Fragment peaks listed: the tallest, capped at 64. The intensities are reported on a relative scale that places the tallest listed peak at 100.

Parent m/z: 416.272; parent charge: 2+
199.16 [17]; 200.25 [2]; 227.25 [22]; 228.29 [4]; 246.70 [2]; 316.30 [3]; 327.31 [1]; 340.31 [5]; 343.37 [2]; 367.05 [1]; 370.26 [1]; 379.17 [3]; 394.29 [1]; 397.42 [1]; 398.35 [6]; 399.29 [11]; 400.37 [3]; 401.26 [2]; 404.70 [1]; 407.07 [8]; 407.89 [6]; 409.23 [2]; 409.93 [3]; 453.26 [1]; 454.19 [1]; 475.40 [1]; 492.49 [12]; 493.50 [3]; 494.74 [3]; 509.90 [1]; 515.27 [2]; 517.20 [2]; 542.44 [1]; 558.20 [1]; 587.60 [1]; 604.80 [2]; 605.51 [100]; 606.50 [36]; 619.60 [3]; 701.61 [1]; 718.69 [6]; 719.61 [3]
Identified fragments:
379.17,y3 +TMK
492.49,y4 +L
246.70,y4^2
605.51,y5 +L
718.69,y6 +L
227.25,b2 +LL
340.31,b3 +L
199.16,a2
407.07,prec-18^2
493.50,y4 iso1
606.50,y5 iso1
719.61,y6 iso1
Top hit: LLLLTMK
Confidence in the match: 0.95
Modifications: none
Theoretical neutral mass: 830.5299 Da
Matched intensity: 75%
Backbone bonds with an ion: 4 of 6
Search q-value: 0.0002
Precursor neutral mass: 830.529 Da

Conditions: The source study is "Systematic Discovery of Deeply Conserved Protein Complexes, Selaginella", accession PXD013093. The sample is from Selaginella moellendorffii. The sample: run type: fraction series; material: green tissue; extract: native protein extract, size exclusion chromatography; fraction: SEC fraction 20. Cleavage enzyme: trypsin. Mass spectrometer used: Orbitrap Fusion Lumos. Expect fragment mass errors of up to 0.5 m/z.